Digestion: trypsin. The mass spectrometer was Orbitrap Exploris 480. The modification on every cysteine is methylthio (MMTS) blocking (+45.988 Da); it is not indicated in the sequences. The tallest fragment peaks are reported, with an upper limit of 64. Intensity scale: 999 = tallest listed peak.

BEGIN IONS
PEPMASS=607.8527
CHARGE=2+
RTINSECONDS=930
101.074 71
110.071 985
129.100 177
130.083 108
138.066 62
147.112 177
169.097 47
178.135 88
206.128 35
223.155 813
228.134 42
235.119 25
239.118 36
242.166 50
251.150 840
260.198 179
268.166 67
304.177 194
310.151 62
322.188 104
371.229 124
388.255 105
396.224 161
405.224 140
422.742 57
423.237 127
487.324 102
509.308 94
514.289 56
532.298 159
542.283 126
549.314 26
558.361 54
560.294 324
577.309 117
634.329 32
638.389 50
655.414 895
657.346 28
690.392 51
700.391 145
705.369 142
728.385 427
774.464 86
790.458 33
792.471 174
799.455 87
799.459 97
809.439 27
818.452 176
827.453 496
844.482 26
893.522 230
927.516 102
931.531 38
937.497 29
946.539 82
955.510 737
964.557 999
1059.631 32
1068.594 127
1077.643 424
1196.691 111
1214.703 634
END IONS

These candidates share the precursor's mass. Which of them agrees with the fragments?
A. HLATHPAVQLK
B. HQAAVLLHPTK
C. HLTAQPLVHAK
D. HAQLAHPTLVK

Select A (HLATHPAVQLK). Matching b and y ions: 19 for A, 3 for B, 7 for C and 3 for D.

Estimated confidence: secure
Peaks accounted for: 147.112 [y1 +K], 260.198 [y2 +L], 388.255 [y3 +Q], 487.324 [y4 +V], 558.361 [y5 +A], 655.414 [y6 +P], 792.471 [y7 +H], 893.522 [y8 +T], 964.557 [y9 +A], 1077.643 [y10 +L], 251.150 [b2 +HL], 322.188 [b3 +A], 423.237 [b4 +T], 560.294 [b5 +H], 657.346 [b6 +P], 728.385 [b7 +A], 827.453 [b8 +V], 955.510 [b9 +Q], 1068.594 [b10 +L], 371.229 [y3-NH3], 638.389 [y6-NH3], 946.539 [y9-H2O], 1059.631 [y10-H2O], 304.177 [b3-H2O], 405.224 [b4-H2O], 542.283 [b5-H2O], 809.439 [b8-H2O], 937.497 [b9-H2O], 223.155 [a2], 532.298 [a5], 700.391 [a7], 799.459 [a8], 927.516 [a9], 1214.703 [p], 169.097 [internal PA], 228.134 [internal VQ], 235.119 [internal HP], 268.166 [internal PAV], 310.151 [internal ATH], 396.224 [internal PAVQ], 509.308 [internal PAVQL], 110.071 [H immonium]